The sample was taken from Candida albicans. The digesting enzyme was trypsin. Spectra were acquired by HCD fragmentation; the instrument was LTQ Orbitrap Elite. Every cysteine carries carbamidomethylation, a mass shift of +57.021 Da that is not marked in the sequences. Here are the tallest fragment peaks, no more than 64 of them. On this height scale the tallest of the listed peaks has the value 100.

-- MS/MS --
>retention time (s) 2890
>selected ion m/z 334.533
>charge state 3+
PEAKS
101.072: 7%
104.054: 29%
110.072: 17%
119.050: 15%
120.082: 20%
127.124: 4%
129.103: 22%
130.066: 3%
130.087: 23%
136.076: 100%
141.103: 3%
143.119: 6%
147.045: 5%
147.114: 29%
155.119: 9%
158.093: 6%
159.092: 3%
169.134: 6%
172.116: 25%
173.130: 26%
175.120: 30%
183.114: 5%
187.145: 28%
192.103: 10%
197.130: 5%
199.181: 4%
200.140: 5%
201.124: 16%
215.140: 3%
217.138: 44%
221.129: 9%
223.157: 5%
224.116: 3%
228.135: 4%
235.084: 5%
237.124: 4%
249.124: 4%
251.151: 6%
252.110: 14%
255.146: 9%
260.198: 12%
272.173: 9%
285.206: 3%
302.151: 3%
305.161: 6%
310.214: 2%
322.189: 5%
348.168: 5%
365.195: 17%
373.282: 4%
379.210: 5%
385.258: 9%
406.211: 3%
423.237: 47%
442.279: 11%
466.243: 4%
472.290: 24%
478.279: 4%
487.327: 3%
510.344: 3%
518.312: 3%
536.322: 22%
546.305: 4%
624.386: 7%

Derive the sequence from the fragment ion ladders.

The precursor sits at m/z 334.533 with charge 3+, so the neutral mass is 1000.577 Da.

Beginning at water plus a proton (19.018), read the y ions from the C-terminus:
y1 147.114: +128.096 = K
y2 260.198: +113.084 = L/I
y3 373.282: +113.084 = L/I
y4 510.344: +137.062 = H
y5 624.386: +114.042 = N
MH+ minus the last y ion: 377.20 = an open gap

What the steps support is [gap 377.20]NHLLK; they leave the rest open. Any L could be I.

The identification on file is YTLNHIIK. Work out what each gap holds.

377.20 = YTL (calculated 377.195)
The peptide's calculated mass is 1000.571 Da.

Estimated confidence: almost certain
Annotation: 147.114 is y1 | 260.198 is y2 | 373.282 is y3 | 187.145 is y3++ | 510.344 is y4 | 624.386 is y5 | 129.103 is y1-H2O | 130.087 is y1-NH3 | 237.124 is a2 | 365.195 is internal LNH | 466.243 is internal TLNH | 478.279 is internal LNHI | 110.072 is immonium H | 136.076 is immonium Y